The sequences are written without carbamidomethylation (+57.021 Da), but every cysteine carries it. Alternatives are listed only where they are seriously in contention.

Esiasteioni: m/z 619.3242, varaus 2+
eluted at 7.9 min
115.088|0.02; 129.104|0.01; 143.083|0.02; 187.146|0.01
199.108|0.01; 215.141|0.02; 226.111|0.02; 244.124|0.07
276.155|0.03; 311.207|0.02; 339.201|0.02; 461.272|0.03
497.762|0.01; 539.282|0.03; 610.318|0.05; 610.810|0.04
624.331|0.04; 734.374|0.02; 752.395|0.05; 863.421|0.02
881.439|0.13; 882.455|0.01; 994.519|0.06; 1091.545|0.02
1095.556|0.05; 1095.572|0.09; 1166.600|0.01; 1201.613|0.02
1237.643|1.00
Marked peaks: y_2 (276.155); y_4 (461.272); y_5 (624.331); y_6 (752.395); y_7 (881.439); y_8 (994.519); y_8++ (497.762); y_9 (1095.572); y_10 (1166.600); b_2 (143.083); b_3 (244.124); b_10 (1091.545); y_1-H2O (129.104); y_6-H2O (734.374); y_7-H2O (863.421); y_9-H2O++ (539.282); b_4-H2O (339.201); a_2 (115.088); p-H2O++ (610.318); p-NH3++ (610.810); p (1237.643)
Peptide matches:
1. AATLEQYGKEK - 0.99
Modified residues: none
Formula: C54H88N14O19
Share of listed intensity explained: 91%
Neutral mass: 1236.634 Da
Residues whose order the peaks leave open: G8-K9

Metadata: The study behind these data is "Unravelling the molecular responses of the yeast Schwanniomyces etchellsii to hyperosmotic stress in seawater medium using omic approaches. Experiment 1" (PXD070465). The sample: organism: Schwanniomyces etchellsii; strain: CECT 11406; material: yeast cells. Peptides were produced with trypsin as the protease. These spectra were measured on TripleTOF 6600+.